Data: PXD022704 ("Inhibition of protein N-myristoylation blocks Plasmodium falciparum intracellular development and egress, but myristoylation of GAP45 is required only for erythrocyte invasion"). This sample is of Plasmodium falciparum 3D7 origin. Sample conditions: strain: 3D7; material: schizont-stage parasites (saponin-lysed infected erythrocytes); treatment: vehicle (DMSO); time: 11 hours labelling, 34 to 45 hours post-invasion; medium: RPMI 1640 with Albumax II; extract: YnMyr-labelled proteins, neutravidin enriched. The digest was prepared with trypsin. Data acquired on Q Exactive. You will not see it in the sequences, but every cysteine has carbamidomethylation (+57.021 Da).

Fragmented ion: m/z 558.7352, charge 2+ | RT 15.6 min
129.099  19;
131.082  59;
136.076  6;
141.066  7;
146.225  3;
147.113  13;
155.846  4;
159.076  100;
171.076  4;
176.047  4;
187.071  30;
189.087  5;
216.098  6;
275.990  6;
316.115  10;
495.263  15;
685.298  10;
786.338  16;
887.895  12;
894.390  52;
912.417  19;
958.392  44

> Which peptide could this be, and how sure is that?
SAGDTNNM[+15.9949]YK
Certainty: 99%

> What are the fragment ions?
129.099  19 unknown;
131.082  59 a2;
136.076  6 immonium Y;
141.066  7 b2-H2O;
146.225  3 unknown;
147.113  13 y1;
155.846  4 unknown;
159.076  100 b2;
171.076  4 unknown;
176.047  4 unknown;
187.071  30 unknown;
189.087  5 unknown;
216.098  6 b3;
275.990  6 unknown;
316.115  10 unknown;
495.263  15 unknown;
685.298  10 y5;
786.338  16 y6;
887.895  12 unknown;
894.390  52 y8-CH4SO;
912.417  19 unknown;
958.392  44 y8

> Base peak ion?
Peak at m/z 159.076, assigned b2: the first 2 residues (SA), charge 1+.

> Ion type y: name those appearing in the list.
y1, y5, y6 and y8.

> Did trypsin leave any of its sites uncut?
None were missed.

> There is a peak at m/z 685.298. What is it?
That peak, m/z 685.298, is y5: the last 5 residues (NNMYK), charge 1+.